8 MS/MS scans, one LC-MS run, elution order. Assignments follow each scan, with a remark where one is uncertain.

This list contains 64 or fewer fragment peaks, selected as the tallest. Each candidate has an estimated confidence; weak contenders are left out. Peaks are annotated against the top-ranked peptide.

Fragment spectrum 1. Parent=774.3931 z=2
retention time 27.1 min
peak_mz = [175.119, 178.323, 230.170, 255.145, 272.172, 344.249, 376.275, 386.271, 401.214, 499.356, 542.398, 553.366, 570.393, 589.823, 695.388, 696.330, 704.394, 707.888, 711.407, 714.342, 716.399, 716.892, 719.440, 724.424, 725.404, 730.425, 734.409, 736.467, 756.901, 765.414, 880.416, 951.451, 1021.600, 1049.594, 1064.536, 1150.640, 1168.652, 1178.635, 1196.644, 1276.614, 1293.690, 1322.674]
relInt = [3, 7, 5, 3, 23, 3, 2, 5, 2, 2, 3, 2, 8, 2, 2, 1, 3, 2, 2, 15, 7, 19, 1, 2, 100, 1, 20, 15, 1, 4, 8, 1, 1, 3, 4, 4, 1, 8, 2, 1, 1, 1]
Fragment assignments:
ion	m/z
y1 +R	175.119
y2 +P	272.172
y3 +E	401.214
y6 +PSE	714.342
b1 +[+229.1629]-R	386.271
b2 +L	499.356
b3 +A	570.393
b9	1276.614
y2-NH3	255.145
y6-H2O	696.330
y8-H3PO4	880.416
y9-H3PO4	951.451
y10-H3PO4	1064.536
b3-NH3	553.366
b5-H3PO4	736.467
b8-H3PO4	1049.594
b9-H3PO4	1178.635
b9-H3PO4++	589.823
a3	542.398
parent-H3PO4++	725.404
tag ion	230.170
Best hit: [+229.1629]-RLAPS[+79.9663]PSEEPR
Probability correct: 99%
Close rivals: none in contention
Cleavages seen: 7 of 10
Protein's organism: Mus musculus

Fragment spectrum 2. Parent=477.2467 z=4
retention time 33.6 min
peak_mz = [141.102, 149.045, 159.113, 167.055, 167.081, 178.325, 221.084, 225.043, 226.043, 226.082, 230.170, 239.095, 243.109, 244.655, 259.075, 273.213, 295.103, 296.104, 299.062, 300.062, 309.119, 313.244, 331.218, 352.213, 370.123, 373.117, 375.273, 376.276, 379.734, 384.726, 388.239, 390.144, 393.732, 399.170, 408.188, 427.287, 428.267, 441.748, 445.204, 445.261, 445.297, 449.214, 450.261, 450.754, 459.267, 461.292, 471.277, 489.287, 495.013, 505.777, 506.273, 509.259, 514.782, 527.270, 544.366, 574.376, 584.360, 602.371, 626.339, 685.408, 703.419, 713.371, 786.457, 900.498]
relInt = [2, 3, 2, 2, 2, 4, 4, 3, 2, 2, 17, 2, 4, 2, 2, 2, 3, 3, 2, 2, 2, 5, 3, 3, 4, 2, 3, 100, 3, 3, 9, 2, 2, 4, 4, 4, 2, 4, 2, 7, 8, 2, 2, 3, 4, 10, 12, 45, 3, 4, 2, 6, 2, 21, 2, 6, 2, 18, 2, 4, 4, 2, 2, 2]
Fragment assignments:
ion	m/z
y1 +K[+229.1629]	376.276
y2 +C[+47.9847]	527.270
y3 +V	626.339
y4 +S	713.371
b1 +[+229.1629]-T	331.218
b2 +G	388.239
b3 +T	489.287
b4 +L	602.371
b5 +T	703.419
y2-H2O	509.259
b3-H2O	471.277
b4-H2O	584.360
b5-H2O	685.408
b6-H2O	786.457
b7-H2O	900.498
a3	461.292
a4	574.376
internal-NQ	243.109
internal-NQM[+15.9949]	390.144
internal-TTNQ	445.204
tag ion	230.170
Best hit: [+229.1629]-TGTLTTNQM[+15.9949]SVC[+47.9847]K[+229.1629]
Probability correct: 90%
Close rivals: none in contention
Cleavages seen: 9 of 12
Protein's organism: Mus musculus

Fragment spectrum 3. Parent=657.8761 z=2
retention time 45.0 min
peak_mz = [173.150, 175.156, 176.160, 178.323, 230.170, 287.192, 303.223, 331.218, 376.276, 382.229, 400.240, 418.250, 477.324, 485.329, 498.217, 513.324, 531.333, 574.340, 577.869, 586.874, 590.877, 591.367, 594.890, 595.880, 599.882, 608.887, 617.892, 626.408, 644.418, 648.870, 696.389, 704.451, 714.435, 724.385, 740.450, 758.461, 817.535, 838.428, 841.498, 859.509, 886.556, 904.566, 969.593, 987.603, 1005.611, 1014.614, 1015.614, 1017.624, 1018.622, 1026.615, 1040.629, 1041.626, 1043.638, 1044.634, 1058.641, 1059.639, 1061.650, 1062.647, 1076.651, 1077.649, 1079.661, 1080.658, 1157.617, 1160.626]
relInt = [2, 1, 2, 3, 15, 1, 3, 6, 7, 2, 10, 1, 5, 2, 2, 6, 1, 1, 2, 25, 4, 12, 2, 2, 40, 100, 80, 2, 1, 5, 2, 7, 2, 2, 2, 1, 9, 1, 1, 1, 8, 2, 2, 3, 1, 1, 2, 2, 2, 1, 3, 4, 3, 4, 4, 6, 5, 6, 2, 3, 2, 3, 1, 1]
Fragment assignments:
ion	m/z
y1 +K[+229.1629]	376.276
y2 +T	477.324
y3 +N	591.367
y4 +I	704.451
y5 +L	817.535
b1 +[+229.1629]-T	331.218
b2 +S[+79.9663]	498.217
b4 +LI	724.385
b5 +N	838.428
y3-NH3	574.340
y6-H3PO4	886.556
b2-H3PO4	400.240
b3-H3PO4	513.324
b4-H3PO4	626.408
b5-H3PO4	740.450
b6-H3PO4	841.498
a1	303.223
a4	696.389
parent-H3PO4++	608.887
parent-H2O++	648.870
tag ion	230.170
Best hit: [+229.1629]-TS[+79.9663]LINTK[+229.1629]
Probability correct: 98%
Close rivals: none in contention
Cleavages seen: 6 of 6

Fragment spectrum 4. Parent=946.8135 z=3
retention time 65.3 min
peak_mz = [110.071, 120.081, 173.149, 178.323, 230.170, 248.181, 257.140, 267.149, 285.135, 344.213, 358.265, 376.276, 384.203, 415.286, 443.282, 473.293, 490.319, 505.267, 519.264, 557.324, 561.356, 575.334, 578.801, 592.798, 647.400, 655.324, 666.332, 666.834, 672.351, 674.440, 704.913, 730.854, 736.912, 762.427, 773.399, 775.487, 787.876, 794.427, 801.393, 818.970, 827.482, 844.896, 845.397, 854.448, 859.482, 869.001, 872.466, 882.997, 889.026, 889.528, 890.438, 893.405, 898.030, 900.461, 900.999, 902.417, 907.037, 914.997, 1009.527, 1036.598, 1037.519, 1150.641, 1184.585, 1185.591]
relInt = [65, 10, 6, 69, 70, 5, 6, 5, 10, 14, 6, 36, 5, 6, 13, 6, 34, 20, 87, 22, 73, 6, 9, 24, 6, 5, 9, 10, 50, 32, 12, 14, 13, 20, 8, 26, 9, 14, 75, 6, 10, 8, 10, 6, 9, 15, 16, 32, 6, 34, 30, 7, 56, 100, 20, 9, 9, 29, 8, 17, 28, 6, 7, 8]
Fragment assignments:
ion	m/z
y1 +K[+229.1629]	376.276
y2 +N	490.319
y3 +A	561.356
y4 +I	674.440
y5 +T	775.487
y6 +N	889.528
y7 +F	1036.598
y8 +N	1150.641
b1 +[+229.1629]-N	344.213
b2 +V	443.282
b3 +N	557.324
b4 +N[+0.9840]	672.351
b5 +E	801.393
b6 +V	900.461
b7 +H	1037.519
b7++	519.264
b8 +F	1184.585
b8++	592.798
b9++ +F	666.332
b10++ +E	730.854
b11++ +N	787.876
b12++ +N	844.896
y1-H2O	358.265
y2-NH3	473.293
b4-NH3	655.324
b13-NH3++	893.405
a2	415.286
a5	773.399
a6	872.466
a7	1009.527
internal-HF-CO	257.140
internal-HF	285.135
internal-VHF	384.203
imm(H)	110.071
imm(F)	120.081
tag ion	230.170
b9++ iso1	666.834
b12++ iso1	845.397
b8 iso1	1185.591
Best hit: [+229.1629]-NVNN[+0.9840]EVHFFENNNFNTIANK[+229.1629]
Probability correct: 98%
Close rivals: none in contention
Cleavages seen: 19 of 19
Protein's organism: Mus musculus

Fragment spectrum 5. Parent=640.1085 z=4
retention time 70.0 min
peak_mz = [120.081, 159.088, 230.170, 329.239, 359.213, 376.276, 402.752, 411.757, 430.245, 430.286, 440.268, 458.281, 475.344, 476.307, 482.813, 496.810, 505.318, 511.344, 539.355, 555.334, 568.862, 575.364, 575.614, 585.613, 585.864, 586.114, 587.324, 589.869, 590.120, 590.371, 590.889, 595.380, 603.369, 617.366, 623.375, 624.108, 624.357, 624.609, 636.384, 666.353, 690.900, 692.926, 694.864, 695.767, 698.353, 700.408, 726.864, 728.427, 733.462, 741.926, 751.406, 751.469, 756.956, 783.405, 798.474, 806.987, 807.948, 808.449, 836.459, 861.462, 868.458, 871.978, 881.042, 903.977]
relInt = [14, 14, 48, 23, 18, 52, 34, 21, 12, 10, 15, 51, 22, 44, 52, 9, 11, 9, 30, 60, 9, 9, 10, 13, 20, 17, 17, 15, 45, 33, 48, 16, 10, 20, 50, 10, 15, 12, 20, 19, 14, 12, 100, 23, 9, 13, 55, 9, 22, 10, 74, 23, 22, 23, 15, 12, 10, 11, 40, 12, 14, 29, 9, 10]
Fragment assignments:
ion	m/z
y1 +K[+229.1629]	376.276
y2 +E	505.318
y9++	698.353
y10++ +G	726.864
y11++ +L	783.405
y13++ +GL	868.458
y14++ +A	903.977
b4	751.469
b5++ +A	411.757
b6++ +G	440.268
b7++ +L	496.810
y9-CH4SO++	666.353
y10-CH4SO++	694.864
y11-CH4SO++	751.406
y13-CH4SO++	836.459
y14-CH4SO++	871.978
b4-H2O	733.462
b5-H2O++	402.752
b10-H2O++	623.375
parent-CH4SO++++	624.108
imm(F)	120.081
tag ion	230.170
parent-CH4SO++++ iso1	624.357
parent-CH4SO++++ iso2	624.609
Best hit: VFFK[+229.1629]AGLLGTLEEM[+15.9949]RDEK[+229.1629]
Probability correct: 90%
Close rivals: none in contention
Cleavages seen: 8 of 17
Protein's organism: Mus musculus

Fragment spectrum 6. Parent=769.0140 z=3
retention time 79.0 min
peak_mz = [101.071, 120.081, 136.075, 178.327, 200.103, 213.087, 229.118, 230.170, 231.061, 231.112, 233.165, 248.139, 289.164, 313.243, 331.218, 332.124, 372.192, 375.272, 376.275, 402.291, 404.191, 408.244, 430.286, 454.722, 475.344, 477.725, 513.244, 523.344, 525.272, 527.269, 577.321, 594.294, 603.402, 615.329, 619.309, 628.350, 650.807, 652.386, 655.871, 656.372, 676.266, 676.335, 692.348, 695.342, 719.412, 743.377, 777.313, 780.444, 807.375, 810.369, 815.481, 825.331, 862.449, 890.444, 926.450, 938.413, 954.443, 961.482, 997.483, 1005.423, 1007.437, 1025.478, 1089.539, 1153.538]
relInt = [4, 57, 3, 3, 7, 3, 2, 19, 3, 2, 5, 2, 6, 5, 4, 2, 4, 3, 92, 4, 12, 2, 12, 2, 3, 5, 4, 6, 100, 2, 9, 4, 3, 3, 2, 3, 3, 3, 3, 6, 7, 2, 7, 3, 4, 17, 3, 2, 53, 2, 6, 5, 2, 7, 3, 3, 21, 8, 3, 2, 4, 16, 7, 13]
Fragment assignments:
ion	m/z
y1 +K[+229.1629]	376.275
y2 +C[+45.9877]	525.272
y3 +C[+47.9847]	676.266
y4 +T	777.313
y6 +LD	1005.423
b1 +[+229.1629]-T	331.218
b2 +V	430.286
b3 +M[+15.9949]	577.321
b4 +D	692.348
b5 +D	807.375
b6 +F	954.443
b7 +A	1025.478
b8 +Q	1153.538
b4-CH4SO	628.350
b5-CH4SO	743.377
b6-CH4SO	890.444
b7-CH4SO	961.482
b8-CH4SO	1089.539
a2	402.291
a6	926.450
a7	997.483
internal-AQ	200.103
internal-LD	229.118
internal-DD	231.061
imm(Q)	101.071
imm(F)	120.081
tag ion	230.170
Best hit: [+229.1629]-TVM[+15.9949]DDFAQFLDTC[+47.9847]C[+45.9877]K[+229.1629]
Probability correct: 90%
Close rivals: none in contention
Cleavages seen: 13 of 14
Protein's organism: Mus musculus

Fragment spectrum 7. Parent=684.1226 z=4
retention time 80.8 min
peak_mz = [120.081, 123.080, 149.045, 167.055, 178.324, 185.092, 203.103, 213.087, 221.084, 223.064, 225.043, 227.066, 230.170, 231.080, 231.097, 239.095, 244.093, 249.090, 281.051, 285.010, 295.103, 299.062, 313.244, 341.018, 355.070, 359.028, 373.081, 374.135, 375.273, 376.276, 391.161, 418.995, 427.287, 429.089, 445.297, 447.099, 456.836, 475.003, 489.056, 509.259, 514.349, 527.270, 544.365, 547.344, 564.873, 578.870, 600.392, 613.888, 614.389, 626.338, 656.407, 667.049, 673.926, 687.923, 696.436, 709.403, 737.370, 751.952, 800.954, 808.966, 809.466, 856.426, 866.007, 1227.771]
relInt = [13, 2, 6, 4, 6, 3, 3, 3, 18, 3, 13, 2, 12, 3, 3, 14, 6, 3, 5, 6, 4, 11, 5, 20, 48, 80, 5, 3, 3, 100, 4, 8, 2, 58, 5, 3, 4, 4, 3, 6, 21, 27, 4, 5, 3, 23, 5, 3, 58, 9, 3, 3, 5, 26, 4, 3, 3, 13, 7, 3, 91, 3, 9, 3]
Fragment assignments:
ion	m/z
y1 +K[+229.1629]	376.276
y2 +C[+47.9847]	527.270
y3 +V	626.338
y5 +TE	856.426
b4++	456.836
b5++ +D	514.349
b6++ +E	578.870
b7 +A	1227.771
b7++	614.389
b8++ +F	687.923
b9++ +Q	751.952
b10++ +D	809.466
b11++ +L	866.007
y2-H2O	509.259
y4-H2O	737.370
b10-NH3++	800.954
internal-TE-CO	203.103
internal-TE-H2O	213.087
internal-M[+15.9949]T-H2O	231.080
internal-TE	231.097
internal-QD	244.093
internal-M[+15.9949]T	249.090
internal-FQD	391.161
imm(F)	120.081
tag ion	230.170
Best hit: [+229.1629]-LK[+229.1629]LVDEAFQDLM[+15.9949]TEVC[+47.9847]K[+229.1629]
Probability correct: 90%
Close rivals: none in contention
Cleavages seen: 12 of 16
Protein's organism: Mus musculus

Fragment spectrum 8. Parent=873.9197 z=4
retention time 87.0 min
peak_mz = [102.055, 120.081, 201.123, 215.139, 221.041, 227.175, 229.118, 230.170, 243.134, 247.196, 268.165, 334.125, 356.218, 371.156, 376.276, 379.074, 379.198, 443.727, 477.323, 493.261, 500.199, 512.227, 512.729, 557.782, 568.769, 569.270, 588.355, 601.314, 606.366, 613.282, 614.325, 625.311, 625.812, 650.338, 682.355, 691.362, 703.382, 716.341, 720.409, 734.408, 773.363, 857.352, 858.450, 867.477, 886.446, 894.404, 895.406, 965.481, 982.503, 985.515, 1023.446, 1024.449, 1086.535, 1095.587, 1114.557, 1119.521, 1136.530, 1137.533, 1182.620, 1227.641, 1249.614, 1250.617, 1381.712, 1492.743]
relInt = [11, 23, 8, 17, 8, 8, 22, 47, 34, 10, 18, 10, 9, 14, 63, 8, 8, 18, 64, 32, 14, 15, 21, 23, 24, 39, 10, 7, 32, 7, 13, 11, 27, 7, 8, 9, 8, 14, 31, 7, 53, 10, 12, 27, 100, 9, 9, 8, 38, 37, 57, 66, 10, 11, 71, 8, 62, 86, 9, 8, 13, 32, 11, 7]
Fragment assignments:
ion	m/z
y1 +K[+229.1629]	376.276
y2 +T	477.323
y3 +E	606.366
y4 +N	720.409
y5 +F	867.477
y6 +D	982.503
y7 +L	1095.587
y8 +S	1182.620
b4	601.314
b5 +D	716.341
b6 +G	773.363
b7 +L	886.446
b8 +V	985.515
b9 +E	1114.557
b10 +L	1227.641
y3-H2O	588.355
y4-NH3	703.382
y6-NH3	965.481
b12-H2O	1381.712
a7	858.450
internal-SL	201.123
internal-TI	215.139
internal-C[+45.9877]A	221.041
internal-VE	229.118
internal-EL	243.134
internal-IC[+45.9877]A	334.125
internal-C[+45.9877]ND	379.074
imm(E)	102.055
imm(F)	120.081
tag ion	230.170
Best hit: [+229.1629]-AGQDDGLVELATIC[+45.9877]ALC[+45.9877]NDSSLDFNETK[+229.1629]
Probability correct: 75%
Close rivals: something else 25%

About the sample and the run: Organism: Mus musculus. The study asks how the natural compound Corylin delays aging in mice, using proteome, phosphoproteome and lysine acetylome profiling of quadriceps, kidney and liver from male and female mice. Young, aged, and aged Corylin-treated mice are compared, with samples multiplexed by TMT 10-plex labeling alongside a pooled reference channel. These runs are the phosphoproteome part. Conditions of this sample: strain: C57BL/6J; material: quadriceps muscle; extract: TiO2 phosphopeptide enrichment (acetyl-lysine flow-through); sex: male; mixed groups: young, aged, aged + Corylin, pooled reference. Digestion protease: trypsin. The peptides were measured on Orbitrap Fusion Lumos.